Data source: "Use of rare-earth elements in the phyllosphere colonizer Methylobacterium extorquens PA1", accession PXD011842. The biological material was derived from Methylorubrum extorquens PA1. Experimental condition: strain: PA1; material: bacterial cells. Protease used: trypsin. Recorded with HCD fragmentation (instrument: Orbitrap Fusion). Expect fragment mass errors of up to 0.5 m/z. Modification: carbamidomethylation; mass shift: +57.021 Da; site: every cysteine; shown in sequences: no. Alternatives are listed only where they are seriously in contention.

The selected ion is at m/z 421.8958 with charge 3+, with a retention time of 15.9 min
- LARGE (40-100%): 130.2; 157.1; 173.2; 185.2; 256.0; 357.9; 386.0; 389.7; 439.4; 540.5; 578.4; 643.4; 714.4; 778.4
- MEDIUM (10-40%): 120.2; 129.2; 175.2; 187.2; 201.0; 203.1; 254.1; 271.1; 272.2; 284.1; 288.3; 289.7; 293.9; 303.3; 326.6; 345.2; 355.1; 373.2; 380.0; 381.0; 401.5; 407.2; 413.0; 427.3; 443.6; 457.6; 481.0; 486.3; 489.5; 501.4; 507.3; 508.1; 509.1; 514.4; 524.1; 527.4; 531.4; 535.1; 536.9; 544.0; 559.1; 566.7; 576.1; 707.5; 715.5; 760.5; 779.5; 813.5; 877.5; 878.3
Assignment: IATTVAEAM[+15.9949]GRK
Certainty: 0.99
Modifications: oxidation on M9
Molecular formula: C52H94N16O18S
Theoretical neutral mass: 1262.6653 Da
Precursor mass error: +0.2 ppm
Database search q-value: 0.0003
Precursor neutral mass: 1262.666 Da
Peak assignments: 129.2: y1-H2O, 157.1: a2, 185.2: b2, 289.7: y5++, 303.3: y2, 389.7: y7++, 439.4: y8++, 486.3: b5, 507.3: y4, 540.5: y10++, 576.1: y11++, 578.4: y5, 707.5: y6, 778.4: y7, 779.5: y7 13C, 877.5: y8, 878.3: y8 13C